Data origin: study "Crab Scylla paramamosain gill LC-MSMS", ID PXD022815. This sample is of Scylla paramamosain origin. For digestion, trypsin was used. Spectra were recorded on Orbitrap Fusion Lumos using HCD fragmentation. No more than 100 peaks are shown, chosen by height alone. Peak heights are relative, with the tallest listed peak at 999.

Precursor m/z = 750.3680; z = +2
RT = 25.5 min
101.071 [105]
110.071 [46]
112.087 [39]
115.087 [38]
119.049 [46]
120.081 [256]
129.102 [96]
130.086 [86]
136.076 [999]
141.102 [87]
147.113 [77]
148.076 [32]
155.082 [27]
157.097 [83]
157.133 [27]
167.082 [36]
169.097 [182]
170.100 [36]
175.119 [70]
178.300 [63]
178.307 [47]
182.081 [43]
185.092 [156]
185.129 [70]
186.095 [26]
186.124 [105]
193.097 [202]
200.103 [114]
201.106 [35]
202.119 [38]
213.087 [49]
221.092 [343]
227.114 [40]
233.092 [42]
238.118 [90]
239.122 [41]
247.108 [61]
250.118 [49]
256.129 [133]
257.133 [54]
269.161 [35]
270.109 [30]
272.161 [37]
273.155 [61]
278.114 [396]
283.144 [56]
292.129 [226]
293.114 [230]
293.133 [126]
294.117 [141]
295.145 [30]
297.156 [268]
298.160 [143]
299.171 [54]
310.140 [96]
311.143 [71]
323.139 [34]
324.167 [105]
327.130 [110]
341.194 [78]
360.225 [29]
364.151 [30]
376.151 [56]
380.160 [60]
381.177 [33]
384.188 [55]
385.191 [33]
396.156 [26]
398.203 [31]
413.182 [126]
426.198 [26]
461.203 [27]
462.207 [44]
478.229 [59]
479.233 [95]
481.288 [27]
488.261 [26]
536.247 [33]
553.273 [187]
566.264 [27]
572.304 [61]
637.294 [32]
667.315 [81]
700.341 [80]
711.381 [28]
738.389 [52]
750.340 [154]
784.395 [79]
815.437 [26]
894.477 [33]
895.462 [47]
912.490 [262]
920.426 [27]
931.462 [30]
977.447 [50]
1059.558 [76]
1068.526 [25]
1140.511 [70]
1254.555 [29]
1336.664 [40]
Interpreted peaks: 147.113 (y1+); 360.225 (y3+); 572.304 (y5+); 815.437 (y7+); 912.490 (y8+); 1059.558 (y9+); 1336.664 (y12+); 221.092 (b2+); 278.114 (b3+); 1140.511 (b10+); 1254.555 (b11+); 129.102 (y1-H2O+); 130.086 (y1-NH3+); 711.381 (y6-NH3+); 894.477 (y8-H2O+); 895.462 (y8-NH3+); 193.097 (a2+); 250.118 (a3+); 327.130 (int. PDN); 341.194 (int. PSR); 426.198 (int. PDNV); 488.261 (int. FPSR); 553.273 (int. PSRPD); 667.315 (int. PSRPDN); 112.087 (imm R-NH3); 120.081 (imm F); 136.076 (imm Y)
Interpretation: YGGYFPSRPDNVK
ID confidence: high, 99%
PTMs: none
Molecular formula: C69H98N18O20
Matched intensity: 43%
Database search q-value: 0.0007
Neutral mass: 1498.721 Da